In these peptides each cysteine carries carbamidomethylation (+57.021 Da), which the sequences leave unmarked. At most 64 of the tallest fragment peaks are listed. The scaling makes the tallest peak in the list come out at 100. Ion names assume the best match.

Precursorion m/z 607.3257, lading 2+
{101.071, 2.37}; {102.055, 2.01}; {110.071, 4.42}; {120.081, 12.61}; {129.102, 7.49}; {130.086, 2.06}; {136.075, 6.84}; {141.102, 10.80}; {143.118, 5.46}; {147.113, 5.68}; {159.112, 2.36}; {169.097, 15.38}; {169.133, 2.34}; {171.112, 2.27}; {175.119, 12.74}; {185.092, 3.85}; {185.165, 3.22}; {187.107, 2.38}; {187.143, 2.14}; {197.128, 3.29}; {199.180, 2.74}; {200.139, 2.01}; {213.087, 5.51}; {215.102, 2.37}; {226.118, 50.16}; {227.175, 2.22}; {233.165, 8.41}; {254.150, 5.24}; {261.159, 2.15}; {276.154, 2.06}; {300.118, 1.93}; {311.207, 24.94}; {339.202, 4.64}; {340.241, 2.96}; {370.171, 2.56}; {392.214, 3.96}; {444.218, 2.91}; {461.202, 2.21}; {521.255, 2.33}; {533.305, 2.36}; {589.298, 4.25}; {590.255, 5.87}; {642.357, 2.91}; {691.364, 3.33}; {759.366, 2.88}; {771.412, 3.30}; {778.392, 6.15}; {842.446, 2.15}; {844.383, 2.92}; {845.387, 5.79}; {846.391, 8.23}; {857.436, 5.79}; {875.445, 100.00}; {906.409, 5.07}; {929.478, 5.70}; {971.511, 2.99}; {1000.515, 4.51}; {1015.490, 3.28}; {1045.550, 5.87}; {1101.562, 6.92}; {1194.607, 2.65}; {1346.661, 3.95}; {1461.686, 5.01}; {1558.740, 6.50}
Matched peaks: 102.055 = immonium E, 129.102 = y1-H2O, 130.086 = y1-NH3, 141.102 = a2, 143.118 = int(GI-CO), 147.113 = y1, 169.097 = b2, 171.112 = int(GI), 185.092 = int(PS), 226.118 = b3, 311.207 = a4, 339.202 = b4, 392.214 = y4, 521.255 = y5, 691.364 = y7, 778.392 = y8, 857.436 = y9-H2O, 875.445 = y9, 971.511 = y10-NH3, 1045.550 = y11
First choice: [Delta:H(2)C(2)]-AAGIPSGLESGTK
Conf.: very likely, 85%
Runners-up: nothing close
Modifications: an acetaldehyde adduct on the N-terminus
Calculated mass: 1212.6350 Da
Precursor mass error: +1.5 ppm
Share of listed intensity explained: 59%
Backbone bonds with an ion: 8 of 12
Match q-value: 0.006
Source protein: ALY protein (aly, Q1MSG9)
Residues: 86-98
Measured neutral mass: 1212.637 Da

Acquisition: Derived from Nicotiana benthamiana. Experimental condition: material: leaf nuclear fractions and isolated Cajal bodies; extract: fluorescence-activated sorted nuclei and particles, crosslink reversed; method: label-free, Orbitrap Exploris 480, top20 HCD; pooled peak list. The protein sample was treated with trypsin for digestion. Processing: isotope clusters collapsed and converted to charge 1; other peaks left as measured.